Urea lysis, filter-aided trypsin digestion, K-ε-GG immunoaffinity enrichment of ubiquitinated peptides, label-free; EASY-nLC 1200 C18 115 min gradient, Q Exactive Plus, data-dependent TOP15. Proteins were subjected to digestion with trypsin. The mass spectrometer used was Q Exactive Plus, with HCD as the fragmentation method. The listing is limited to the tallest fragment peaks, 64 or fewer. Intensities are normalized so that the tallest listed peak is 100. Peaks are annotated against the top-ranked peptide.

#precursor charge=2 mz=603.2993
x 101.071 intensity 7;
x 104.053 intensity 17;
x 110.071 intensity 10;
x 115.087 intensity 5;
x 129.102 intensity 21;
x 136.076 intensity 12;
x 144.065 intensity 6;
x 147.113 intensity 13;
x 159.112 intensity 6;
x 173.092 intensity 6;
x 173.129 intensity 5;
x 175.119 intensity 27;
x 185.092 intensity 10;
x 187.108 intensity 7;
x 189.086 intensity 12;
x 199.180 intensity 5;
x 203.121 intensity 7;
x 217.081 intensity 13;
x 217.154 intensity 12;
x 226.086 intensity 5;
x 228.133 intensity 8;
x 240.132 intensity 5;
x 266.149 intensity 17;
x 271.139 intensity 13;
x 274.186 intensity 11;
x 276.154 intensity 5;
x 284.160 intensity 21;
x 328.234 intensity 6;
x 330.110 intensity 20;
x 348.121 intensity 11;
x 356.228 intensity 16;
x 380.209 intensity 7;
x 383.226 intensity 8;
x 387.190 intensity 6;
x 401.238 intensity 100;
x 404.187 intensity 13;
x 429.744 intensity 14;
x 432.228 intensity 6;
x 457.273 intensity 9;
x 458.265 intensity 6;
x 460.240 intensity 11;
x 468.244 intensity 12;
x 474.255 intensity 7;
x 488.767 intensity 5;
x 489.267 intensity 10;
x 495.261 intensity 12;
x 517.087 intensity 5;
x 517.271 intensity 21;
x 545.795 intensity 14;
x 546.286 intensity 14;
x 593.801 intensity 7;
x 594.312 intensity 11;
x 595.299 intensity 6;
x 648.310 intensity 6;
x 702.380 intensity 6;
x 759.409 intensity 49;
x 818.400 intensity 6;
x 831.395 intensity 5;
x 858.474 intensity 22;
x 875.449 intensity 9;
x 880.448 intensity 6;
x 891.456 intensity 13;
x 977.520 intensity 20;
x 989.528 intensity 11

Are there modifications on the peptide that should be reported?
Yes, this peptide carries a diglycine remnant of ubiquitin on K5.

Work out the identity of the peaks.
- y1 +R, 175.119
- y3 +ND, 404.187
- y4 +I, 517.271
- y5 +K[GG], 759.409
- y5++, 380.209
- y6 +V, 858.474
- y6++, 429.744
- y7 +M, 989.528
- y7++, 495.261
- y8++ +T, 545.795
- b2 +DT, 217.081
- b3 +M, 348.121
- b3-H2O, 330.110
- a2, 189.086
- Imm-M, 104.053

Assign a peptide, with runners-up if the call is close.
DTMVK[GG]INDR 99%